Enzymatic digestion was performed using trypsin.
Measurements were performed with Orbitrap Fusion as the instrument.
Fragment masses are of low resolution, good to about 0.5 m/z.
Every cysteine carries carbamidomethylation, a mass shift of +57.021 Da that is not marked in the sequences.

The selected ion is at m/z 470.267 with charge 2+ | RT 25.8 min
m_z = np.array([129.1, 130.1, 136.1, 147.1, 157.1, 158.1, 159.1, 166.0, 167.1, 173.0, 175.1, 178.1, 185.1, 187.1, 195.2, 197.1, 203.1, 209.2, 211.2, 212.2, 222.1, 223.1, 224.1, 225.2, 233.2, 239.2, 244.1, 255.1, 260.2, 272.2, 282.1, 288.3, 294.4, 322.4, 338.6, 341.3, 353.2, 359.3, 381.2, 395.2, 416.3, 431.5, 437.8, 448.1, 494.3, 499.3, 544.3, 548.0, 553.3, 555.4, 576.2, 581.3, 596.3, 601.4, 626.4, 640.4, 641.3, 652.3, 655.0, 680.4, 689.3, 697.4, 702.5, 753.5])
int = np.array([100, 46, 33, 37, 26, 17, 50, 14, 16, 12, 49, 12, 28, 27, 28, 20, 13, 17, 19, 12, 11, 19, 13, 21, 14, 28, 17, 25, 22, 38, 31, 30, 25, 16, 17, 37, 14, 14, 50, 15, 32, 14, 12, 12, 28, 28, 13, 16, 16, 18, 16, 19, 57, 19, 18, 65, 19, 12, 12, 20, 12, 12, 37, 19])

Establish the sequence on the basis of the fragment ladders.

In neutral form, the 2+ precursor at m/z 470.267 has a mass of 938.519 Da.

The y ladder begins at 19.018 (water plus a proton) and is read from the C-terminus:
y1 147.1: +128.1 = K/Q
y2 260.2: +113.1 = L/I
y3 359.3: +99.1 = V
y4 416.3: +57.0 = G
y5 553.3: +137.0 = H
y6 640.4: +87.1 = S
y7 753.5: +113.1 = L/I
Step from the final y ion to the whole peptide (MH+): 186.0 = a gap that could be W, or A + D, or E + G, or S + V

b ladder (N-terminus first), start = proton (1.007):
b? 187.1: +186.1 = a gap that could be W, or A + D, or E + G, or S + V
b? 581.3: +394.2 = a gap (residues unknown)
b? 680.4: +99.1 = V
Whole peptide (MH+, less water) minus the last b ion: 241.1 = a gap that could be K/Q + L/I

These steps get as far as <186.1>LSHGVL(K/Q), leaving the gaps open. Read L as L or I.

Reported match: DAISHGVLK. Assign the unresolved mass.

DA accounts for the 186.1 gap (calc. 186.064).
Peptide mass: 938.519 Da (calculated).

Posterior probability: 99%
Matched peaks:
  129.1 y1-H2O
  147.1 y1
  159.1 a2
  187.1 b2
  260.2 y2
  272.2 a3
  282.1 b3-H2O
  341.3 y3-H2O
  359.3 y3
  416.3 y4
  553.3 y5
  581.3 b6
  640.4 y6
  641.3 y6 isotope
  680.4 b7
  753.5 y7